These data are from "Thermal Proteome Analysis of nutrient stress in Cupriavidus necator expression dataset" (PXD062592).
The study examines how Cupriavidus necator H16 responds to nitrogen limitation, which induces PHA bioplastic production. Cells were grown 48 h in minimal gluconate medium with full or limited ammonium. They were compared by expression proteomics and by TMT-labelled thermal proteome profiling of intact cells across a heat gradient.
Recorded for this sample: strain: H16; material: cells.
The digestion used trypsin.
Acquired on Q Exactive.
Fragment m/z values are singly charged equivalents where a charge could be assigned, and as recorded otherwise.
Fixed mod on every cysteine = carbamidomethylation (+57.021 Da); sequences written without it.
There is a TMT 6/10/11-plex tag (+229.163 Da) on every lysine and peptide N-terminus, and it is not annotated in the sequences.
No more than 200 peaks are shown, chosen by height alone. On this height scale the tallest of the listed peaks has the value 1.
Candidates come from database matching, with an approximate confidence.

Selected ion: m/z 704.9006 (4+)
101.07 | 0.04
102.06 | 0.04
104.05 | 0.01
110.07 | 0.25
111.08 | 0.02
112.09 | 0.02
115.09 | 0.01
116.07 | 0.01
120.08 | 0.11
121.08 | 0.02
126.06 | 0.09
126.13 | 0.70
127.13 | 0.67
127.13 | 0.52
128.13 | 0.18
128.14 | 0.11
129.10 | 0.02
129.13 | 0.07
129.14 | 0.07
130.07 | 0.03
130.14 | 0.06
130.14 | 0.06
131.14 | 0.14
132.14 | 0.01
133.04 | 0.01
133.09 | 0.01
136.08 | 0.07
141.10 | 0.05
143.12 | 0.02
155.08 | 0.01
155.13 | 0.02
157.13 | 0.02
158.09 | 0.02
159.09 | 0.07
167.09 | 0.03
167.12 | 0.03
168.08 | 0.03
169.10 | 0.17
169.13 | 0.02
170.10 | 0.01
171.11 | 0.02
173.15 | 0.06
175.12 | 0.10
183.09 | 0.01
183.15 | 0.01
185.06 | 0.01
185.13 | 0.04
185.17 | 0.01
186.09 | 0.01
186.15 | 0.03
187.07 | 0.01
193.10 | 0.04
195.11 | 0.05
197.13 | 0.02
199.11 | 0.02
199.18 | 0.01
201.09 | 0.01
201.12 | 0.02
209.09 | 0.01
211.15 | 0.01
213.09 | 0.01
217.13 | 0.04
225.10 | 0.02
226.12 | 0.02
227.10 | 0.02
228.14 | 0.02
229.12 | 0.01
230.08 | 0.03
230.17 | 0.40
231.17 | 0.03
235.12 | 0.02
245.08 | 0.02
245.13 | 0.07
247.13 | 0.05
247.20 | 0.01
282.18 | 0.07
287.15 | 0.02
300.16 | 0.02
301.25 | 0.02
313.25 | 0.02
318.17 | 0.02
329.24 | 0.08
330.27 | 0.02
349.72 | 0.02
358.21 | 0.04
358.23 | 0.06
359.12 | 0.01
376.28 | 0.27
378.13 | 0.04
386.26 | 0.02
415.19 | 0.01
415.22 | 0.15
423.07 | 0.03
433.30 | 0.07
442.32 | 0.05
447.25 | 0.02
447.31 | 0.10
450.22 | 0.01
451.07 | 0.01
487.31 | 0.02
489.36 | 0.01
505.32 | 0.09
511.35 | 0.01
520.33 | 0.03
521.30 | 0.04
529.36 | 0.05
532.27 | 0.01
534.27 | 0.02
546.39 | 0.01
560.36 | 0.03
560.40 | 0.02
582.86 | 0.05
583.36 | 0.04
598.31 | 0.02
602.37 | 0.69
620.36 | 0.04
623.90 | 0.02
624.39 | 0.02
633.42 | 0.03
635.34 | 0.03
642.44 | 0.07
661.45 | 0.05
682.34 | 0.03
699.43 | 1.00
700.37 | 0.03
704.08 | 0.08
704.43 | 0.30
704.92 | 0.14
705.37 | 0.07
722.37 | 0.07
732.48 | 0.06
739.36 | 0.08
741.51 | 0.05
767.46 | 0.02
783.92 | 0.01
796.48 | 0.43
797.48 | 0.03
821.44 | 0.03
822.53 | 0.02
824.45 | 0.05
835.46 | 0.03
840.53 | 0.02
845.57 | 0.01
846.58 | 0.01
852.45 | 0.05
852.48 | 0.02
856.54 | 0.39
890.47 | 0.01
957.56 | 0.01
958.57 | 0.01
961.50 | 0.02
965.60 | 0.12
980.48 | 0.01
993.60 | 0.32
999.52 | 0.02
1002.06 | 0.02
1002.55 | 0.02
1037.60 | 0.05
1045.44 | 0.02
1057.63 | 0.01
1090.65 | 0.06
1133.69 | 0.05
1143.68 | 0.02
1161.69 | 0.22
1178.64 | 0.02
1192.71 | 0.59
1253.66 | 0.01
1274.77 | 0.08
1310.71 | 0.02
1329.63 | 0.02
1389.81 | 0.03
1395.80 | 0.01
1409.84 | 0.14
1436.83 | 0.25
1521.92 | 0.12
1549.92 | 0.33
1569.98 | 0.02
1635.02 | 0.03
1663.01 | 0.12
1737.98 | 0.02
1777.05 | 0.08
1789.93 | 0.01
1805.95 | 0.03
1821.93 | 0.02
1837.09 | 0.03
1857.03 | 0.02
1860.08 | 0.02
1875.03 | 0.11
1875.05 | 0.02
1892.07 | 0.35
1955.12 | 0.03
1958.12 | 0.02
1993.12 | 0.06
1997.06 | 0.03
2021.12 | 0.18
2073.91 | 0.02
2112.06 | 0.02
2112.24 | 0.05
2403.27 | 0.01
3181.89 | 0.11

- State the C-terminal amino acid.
  Lysine, i.e. K.

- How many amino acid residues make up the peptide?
  18 residues long.

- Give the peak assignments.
  y1 +K (376.28), y2 +E (505.32), y3 +P (602.37), y4 +P (699.43), y5 +P (796.48), b1 +Q (358.23), b2 +Y (521.30), b3 +N (635.34), b4 +S (722.37), b6 +IK (1192.71), b8 +PF (1436.83), b9 +L (1549.92), b10 +I (1663.01), b11 +N (1777.05), b12 +D (1892.07), b13 +E (2021.12), y2-18 (487.31), b12-17 (1875.05), b13-18^2+ (1002.06), a9 (1521.92), a10 (1635.02), a13 (1993.12), int(PP-28) (167.12), int(PP) (195.11), int(EP-28) (199.11), int(SI) (201.12), int(EP-18) (209.09), int(PF-28) (217.13), int(EP) (227.10), int(IN) (228.14), int(ND) (230.08), int(DE) (245.08), int(PF) (245.13), int(PFL) (358.21), int(NDE) (359.12), int(PFLIND) (700.37), Q immonium (101.07), E immonium (102.06), F immonium (120.08), Y immonium (136.08), intact tag (230.17), reporter ion (126.13), reporter ion (127.13), reporter ion (127.13), reporter ion (128.13), reporter ion (128.14), reporter ion (129.13), reporter ion (129.14), reporter ion (130.14), reporter ion (130.14), reporter ion (131.14), F immonium iso1 (121.08), reporter ion iso1 (132.14), intact tag iso1 (231.17), y5 iso1 (797.48)

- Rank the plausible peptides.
  QYNSIKPFLINDEPPPEK
Reliability: secure, 99%

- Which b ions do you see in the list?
  b1, b2, b3, b4, b6, b8, b9, b10, b11, b12 and b13.

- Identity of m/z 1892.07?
  The ion b12 accounts for m/z 1892.07: the first 12 residues (QYNSIKPFLIND), charge 1+.

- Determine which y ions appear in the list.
  y1, y2, y3, y4 and y5.